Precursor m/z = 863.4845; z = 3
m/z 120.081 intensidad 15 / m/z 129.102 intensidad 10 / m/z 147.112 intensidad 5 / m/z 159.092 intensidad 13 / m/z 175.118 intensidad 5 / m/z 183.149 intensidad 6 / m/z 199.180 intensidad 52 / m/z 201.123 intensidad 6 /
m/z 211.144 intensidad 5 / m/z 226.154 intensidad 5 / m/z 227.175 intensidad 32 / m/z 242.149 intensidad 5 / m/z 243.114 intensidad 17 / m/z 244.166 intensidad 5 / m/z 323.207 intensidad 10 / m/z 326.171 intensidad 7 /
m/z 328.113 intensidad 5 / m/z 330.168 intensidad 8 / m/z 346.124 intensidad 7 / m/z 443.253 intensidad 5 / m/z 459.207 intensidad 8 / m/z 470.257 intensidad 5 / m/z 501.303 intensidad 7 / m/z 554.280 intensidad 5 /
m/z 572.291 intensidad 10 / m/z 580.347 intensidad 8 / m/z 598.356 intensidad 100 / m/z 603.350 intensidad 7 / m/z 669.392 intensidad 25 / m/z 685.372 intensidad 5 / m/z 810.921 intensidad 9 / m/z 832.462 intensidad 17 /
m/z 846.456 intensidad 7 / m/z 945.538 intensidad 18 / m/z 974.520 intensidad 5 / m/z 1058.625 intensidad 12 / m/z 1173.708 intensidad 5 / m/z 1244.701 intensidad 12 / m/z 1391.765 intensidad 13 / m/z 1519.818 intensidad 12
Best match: ILETDLLSAIQFWLLYAPPKEK, confident, 99%
Formula: C125H194N26O33
Monoisotopic mass: 2587.4302 Da
Share of listed intensity explained: 84%
Backbone bonds with an ion: 13 of 21
Observed mass: 2587.432 Da
Stretches of unproven order: E3-D5, L7-I10, P19-E21
Fragment ions: {"y1": 147.112, "y4": 501.303, "y5": 598.356, "y6": 669.392, "y7": 832.462, "y8": 945.538, "y9": 1058.625, "y10": 1244.701, "y11": 1391.765, "y12": 1519.818, "b2": 227.175, "b5": 572.291, "b6": 685.372, "y1-H2O": 129.102, "y4-H2O²⁺": 242.149, "y5-H2O": 580.347, "b5-H2O": 554.280, "a2": 199.180, "int(LS)": 201.123, "int(PK)": 226.154, "int(PPK)": 323.207, "int(ETD-H2O)": 328.113, "int(TDL)": 330.168, "int(ETD)": 346.124, "int(TDLL)": 443.253, "int(LETD)": 459.207, "imm. F": 120.081, "imm. W": 159.092}

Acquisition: Conditions of this sample: run type: standard. Fragmentation by HCD. Material: synthetic peptides.